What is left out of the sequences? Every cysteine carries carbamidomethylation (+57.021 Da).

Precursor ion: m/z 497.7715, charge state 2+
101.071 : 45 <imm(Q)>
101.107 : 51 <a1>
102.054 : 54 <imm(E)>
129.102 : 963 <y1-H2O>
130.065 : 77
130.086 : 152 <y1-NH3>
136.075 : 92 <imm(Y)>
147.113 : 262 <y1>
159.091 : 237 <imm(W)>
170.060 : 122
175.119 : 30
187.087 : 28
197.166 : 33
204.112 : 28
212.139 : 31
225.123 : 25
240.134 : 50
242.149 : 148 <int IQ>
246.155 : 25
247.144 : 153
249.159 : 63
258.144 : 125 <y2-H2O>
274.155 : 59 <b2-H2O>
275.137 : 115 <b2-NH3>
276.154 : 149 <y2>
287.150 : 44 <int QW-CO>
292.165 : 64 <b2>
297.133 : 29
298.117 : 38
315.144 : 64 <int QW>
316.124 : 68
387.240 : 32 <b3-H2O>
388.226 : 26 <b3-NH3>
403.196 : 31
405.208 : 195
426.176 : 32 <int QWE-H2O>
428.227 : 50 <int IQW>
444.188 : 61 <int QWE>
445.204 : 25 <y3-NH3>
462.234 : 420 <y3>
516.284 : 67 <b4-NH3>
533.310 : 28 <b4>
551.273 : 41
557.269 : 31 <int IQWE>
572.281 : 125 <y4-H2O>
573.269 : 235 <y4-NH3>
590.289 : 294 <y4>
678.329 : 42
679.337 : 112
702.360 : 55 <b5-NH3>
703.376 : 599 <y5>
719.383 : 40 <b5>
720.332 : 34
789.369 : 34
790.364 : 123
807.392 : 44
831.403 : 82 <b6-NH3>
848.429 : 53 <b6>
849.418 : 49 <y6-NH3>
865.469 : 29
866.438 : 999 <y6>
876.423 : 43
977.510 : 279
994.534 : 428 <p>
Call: KYIQWEK, probability 99%
Mods: none | Molecular formula: C48H71N11O12 | Calculated monoisotopic mass: 993.5284 Da | Precursor error: +0.1 ppm | Share of listed intensity explained: 78% | Observed mass: 993.528 Da

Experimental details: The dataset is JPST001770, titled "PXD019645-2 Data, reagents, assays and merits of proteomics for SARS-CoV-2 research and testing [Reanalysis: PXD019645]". Digestion was done with trypsin. Acquisition instrument: Orbitrap Fusion Lumos.